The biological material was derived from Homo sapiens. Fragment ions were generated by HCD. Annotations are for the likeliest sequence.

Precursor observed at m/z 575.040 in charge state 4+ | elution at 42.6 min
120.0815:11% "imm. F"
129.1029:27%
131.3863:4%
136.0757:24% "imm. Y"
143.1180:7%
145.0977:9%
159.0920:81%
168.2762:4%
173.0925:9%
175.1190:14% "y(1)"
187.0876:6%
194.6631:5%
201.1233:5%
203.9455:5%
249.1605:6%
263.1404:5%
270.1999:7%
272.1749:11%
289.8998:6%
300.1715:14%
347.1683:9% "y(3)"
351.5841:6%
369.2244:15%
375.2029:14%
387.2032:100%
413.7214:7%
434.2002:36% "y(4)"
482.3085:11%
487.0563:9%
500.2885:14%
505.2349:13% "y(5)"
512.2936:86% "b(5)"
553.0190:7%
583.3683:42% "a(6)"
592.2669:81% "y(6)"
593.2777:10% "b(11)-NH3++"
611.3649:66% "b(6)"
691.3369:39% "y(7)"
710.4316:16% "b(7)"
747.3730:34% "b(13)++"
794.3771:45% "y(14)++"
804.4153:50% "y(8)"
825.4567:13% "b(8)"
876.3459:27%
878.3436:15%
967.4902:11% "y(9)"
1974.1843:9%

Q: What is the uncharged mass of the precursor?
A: Evaluating 4 × (m/z − 1.00728) gives 2296.131 Da.

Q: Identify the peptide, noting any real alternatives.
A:
* RAAVNVVDFDDKYIVSASGDR (strong)

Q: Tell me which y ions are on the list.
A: y1, y3, y4, y5, y6, y7, y8, y9 and y14.

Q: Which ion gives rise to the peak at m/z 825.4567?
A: Assignment for m/z 825.4567: b(8), i.e. the first 8 residues (RAAVNVVD), charge 1+.